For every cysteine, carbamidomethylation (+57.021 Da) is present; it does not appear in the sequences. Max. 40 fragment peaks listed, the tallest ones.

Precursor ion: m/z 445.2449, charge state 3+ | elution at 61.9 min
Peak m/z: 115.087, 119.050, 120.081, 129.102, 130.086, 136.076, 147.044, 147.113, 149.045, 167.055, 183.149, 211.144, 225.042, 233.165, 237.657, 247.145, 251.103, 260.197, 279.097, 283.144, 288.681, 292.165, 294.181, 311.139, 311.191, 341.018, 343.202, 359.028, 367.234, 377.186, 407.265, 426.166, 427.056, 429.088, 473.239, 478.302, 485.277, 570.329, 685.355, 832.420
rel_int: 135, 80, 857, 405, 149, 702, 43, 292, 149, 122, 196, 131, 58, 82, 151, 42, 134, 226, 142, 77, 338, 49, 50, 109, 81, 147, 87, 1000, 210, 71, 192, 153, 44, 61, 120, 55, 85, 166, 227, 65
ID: YKPLFDYFIK
Probability: 0.99
Monoisotopic mass: 1332.7118 Da; Precursor error: +0.8 ppm; Bond coverage: 7 of 9; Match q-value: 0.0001; Protein match: Isoleucine--tRNA ligase, cytoplasmic (Iars1, Q8BU30); Observed mass: 1332.713 Da; Residues whose order the peaks leave open: Y1-K2, P3-L4
Peak annotations: F immonium 120.081, Y immonium 136.076, y1-H2O 129.102, y1 147.113, y5 685.355, y2 260.197, int(PL-CO) 183.149, y3 407.265, y4 570.329, int(FDY) 426.166, y1-NH3 130.086, int(DY) 279.097, int(DY-CO) 251.103, int(PL) 211.144, int(PLFD) 473.239, int(YF) 311.139, b4-NH3 485.277, int(YF-CO) 283.144, y6 832.420, b2 292.165

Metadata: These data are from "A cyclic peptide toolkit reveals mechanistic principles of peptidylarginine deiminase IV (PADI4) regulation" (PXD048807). Sampled organism(s): Mus musculus. Conditions of this sample: strain: E14 mouse embryonic stem cells; material: cell lysate; genotype: stable expression of human PADI4; extract: cyclic peptide pull-down. Proteolytic enzyme: trypsin. The peptide ions were fragmented by HCD; the mass spectrometer was Q Exactive.